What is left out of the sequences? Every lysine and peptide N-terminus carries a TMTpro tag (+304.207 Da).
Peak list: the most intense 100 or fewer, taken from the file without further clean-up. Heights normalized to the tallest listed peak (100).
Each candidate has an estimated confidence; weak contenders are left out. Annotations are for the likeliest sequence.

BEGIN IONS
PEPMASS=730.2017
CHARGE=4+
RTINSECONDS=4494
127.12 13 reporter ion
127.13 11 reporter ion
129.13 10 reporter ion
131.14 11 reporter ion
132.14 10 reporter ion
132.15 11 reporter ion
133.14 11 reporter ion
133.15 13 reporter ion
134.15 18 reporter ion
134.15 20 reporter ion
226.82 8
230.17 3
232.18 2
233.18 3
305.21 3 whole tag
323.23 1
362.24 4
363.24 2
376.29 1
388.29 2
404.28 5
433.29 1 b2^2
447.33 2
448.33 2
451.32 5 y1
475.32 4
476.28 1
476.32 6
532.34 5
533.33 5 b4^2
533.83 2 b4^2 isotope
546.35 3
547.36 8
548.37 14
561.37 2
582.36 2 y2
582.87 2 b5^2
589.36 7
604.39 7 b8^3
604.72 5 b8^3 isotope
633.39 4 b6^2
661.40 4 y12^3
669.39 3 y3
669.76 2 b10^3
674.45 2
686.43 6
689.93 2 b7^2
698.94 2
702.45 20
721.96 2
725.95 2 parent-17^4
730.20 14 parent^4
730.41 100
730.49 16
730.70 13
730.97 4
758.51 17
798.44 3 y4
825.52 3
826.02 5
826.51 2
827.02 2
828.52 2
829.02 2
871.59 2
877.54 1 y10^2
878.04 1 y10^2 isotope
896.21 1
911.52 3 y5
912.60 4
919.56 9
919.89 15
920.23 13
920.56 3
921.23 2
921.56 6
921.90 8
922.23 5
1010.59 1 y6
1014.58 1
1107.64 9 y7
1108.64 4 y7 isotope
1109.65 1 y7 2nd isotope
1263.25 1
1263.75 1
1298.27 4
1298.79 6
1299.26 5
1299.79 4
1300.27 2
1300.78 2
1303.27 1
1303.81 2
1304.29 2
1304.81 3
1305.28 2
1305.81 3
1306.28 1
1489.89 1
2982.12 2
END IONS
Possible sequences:
* KQAEVTLKPVLESMK 99%
Chemical formula: C107[13C]28H233N23[15N]8O35S
Theoretical neutral mass: 2916.7828 Da
Error: -1.8 ppm
Backbone bonds with an ion: 13 of 14
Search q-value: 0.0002
Protein: Chaperone protein HtpG (htpG, P61184)
Location: 495-509
Taxon: Bdellovibrio bacteriovorus
Precursor neutral mass: 2916.778 Da
Likely co-fragmented peptide: GNLIPLPK (2+, m/z 730.48): 476.28 (b2), 548.37 (y2), 589.36 (b3), 702.45 (b4), 758.51 (y4), 871.59 (y5)

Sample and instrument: The sample originates from Bdellovibrio bacteriovorus HD100. Conditions of this sample: strain: HD100 and K-12 MG1655; material: cell pellet; genotype: wild type; medium: Ca/HEPES buffer. Protease used: trypsin. Instrument used: Orbitrap Fusion Lumos.